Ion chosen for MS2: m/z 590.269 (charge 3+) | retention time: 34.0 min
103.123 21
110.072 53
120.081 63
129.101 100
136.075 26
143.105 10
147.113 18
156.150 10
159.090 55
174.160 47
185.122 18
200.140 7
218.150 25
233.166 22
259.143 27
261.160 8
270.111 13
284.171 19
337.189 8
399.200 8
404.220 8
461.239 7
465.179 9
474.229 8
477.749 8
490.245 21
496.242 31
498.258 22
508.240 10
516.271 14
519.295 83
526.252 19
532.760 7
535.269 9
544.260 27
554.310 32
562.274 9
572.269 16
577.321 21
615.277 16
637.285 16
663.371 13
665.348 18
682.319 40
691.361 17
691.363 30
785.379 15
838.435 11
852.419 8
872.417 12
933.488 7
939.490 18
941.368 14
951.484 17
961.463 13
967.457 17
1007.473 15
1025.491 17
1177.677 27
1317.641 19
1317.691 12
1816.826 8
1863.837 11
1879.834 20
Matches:
#1 IFTSDADFSGITDDHK, 0.85
PTMs: none | Elemental formula: C77H113N19O29 | Measured neutral mass: 1767.785 Da | Order not shown by the fragments: I1-F2, T3-F8, G10-I11, T12-D13
Matched peaks:
129.101  y1-H2O
120.081  imm(F)
110.072  imm(H)
233.166  a2
284.171  y2
147.113  y1
615.277  y5
785.379  y7
872.417  y8
399.200  y3
261.160  b2

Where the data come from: Proteins were cut into peptides with trypsin.